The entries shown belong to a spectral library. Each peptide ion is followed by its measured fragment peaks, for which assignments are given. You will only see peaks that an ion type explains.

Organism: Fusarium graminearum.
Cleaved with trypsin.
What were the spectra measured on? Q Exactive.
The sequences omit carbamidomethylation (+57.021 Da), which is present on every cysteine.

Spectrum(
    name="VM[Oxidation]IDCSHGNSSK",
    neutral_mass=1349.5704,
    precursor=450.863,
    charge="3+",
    mzs=[110.07, 129.10, 130.09, 133.04, 147.11, 183.11, 233.13, 234.15, 247.11, 261.13, 321.18, 429.53, 438.69, 492.24, 496.20, 552.74, 629.31, 716.33, 876.37, 991.40],
    intensities=[100, 64, 35, 10, 40, 19, 42, 15, 21, 9, 9, 20, 30, 50, 53, 34, 27, 22, 27, 49],
    annotation=["imm H", "y1-H2O+", "y1-NH3+", "imm C(cam)", "y1+", "b2-CH4SO+", "int M[Oxidation]I-CO", "y2+", "b2+", "int M[Oxidation]I", "y3+", "precursor-CH4SO+++", "y8++", "y5+", "y9++", "y10++", "y6+", "y7+", "y8+", "y9+"]
)
Reliability: very strong, 99%